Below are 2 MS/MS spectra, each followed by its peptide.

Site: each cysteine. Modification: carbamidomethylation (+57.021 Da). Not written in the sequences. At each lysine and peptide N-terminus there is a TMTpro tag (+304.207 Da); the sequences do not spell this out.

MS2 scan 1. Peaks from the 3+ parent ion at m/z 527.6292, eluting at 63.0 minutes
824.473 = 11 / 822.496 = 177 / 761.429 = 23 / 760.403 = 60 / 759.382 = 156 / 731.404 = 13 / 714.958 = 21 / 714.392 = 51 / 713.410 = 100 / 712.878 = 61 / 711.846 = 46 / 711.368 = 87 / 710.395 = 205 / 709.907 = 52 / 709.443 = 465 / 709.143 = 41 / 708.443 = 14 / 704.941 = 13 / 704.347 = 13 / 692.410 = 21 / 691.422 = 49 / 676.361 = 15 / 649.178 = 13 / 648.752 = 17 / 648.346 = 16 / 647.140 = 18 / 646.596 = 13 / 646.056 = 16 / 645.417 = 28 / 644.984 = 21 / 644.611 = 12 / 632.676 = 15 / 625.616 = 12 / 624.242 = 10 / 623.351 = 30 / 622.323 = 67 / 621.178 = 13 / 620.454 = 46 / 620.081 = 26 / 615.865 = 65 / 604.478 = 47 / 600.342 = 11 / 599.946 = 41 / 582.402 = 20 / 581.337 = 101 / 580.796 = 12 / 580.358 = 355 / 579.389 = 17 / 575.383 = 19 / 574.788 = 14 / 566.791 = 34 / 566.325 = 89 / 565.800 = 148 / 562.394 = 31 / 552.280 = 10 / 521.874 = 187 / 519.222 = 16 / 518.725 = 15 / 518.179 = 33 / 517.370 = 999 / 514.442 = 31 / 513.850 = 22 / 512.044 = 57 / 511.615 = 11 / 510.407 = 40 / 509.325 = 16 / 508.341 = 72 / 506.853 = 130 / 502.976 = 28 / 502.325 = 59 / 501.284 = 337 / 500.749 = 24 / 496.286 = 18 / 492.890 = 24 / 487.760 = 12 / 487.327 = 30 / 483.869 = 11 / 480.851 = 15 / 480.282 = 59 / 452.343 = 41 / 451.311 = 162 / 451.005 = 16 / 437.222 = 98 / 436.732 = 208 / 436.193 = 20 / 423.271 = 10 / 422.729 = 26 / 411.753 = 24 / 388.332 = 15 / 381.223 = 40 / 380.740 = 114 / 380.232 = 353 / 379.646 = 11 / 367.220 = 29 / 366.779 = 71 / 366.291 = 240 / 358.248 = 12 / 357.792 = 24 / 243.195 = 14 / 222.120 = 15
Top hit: MWHLEEK 98%
Mods: only the fixed ones
Elemental formula: C60[13C]14H115N13[15N]4O18S
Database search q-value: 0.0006
Neutral mass: 1579.866 Da
Peak identities: {"411.75": "y4 2+", "436.73": "b4 2+", "437.22": "int. WHL", "451.31": "y1", "480.28": "y5 2+", "565.80": "b6 2+", "580.36": "y2", "622.32": "b2", "691.42": "y3-H2O", "731.40": "a3", "759.38": "b3", "822.50": "y4"}

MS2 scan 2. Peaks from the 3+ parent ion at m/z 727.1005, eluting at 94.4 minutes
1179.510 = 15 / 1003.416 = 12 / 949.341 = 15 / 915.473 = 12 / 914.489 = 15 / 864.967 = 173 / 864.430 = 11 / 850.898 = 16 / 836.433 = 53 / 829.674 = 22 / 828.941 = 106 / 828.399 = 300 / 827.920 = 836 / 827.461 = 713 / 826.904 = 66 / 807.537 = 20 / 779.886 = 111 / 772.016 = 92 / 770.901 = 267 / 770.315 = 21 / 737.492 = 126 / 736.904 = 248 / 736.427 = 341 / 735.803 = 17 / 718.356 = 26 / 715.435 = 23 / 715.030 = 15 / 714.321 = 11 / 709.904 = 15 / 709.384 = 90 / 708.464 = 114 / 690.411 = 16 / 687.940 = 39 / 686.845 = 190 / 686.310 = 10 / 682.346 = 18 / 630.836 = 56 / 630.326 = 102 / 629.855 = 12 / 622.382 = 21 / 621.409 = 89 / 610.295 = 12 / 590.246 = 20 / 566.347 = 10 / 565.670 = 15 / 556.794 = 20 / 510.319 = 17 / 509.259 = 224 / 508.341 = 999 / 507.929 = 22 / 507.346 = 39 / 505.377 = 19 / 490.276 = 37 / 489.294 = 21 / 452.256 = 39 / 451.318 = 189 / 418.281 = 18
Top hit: IAPQLSSEELVSLGK 90%
Mods: only the fixed ones
Elemental formula: C85[13C]14H169N19[15N]4O30
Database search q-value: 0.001
Neutral mass: 2178.280 Da
Peak identities: {"451.32": "y1", "508.34": "y2", "621.41": "y3", "708.46": "y4", "807.54": "y5"}

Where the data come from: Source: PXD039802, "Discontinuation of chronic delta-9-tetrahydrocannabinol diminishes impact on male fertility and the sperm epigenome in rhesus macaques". Organism of origin: Macaca mulatta. Protein digestion was performed with trypsin. Instrument for these spectra: Orbitrap Fusion.